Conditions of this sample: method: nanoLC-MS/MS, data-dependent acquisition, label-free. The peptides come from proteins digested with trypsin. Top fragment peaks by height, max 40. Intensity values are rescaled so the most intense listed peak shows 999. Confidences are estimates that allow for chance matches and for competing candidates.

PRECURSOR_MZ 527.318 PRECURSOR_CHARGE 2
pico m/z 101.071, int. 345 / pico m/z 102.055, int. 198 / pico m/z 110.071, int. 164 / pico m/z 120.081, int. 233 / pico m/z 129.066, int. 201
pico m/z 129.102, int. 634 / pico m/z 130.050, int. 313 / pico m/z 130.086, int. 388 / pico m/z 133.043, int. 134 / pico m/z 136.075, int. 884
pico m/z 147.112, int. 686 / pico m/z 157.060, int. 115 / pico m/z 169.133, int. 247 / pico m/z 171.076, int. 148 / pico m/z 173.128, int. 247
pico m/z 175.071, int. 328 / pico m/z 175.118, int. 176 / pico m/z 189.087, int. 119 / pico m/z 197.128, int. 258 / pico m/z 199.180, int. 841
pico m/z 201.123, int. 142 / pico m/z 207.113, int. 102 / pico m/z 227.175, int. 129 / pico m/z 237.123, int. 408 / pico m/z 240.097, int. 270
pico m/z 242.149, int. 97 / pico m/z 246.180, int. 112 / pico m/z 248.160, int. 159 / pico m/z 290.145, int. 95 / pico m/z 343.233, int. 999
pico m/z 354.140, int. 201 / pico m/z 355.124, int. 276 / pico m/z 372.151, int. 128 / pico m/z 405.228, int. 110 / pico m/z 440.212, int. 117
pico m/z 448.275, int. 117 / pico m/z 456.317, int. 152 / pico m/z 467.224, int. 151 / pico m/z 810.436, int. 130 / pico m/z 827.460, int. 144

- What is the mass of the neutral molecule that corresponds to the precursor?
  1052.621 Da = 2 × (m/z − 1.00728).

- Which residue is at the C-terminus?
  Lysine, written K.

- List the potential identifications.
  IIQQDIPVK (0.99)

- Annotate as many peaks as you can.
  y1: 147.11
y2: 246.18
y3: 343.23
y4: 456.32
y7: 827.46
b2: 227.18
y1-H2O: 129.10
y1-NH3: 130.09
y7-NH3: 810.44
y7-H2O^2: 405.23
a2: 199.18
int QQD: 372.15
imm. Q: 101.07

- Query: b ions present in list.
  b2.

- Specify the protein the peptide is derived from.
  Alpha-1-inhibitor 3 (A1i3, P14046), residues 1435 to 1443; number of other genes with the same peptide: 7.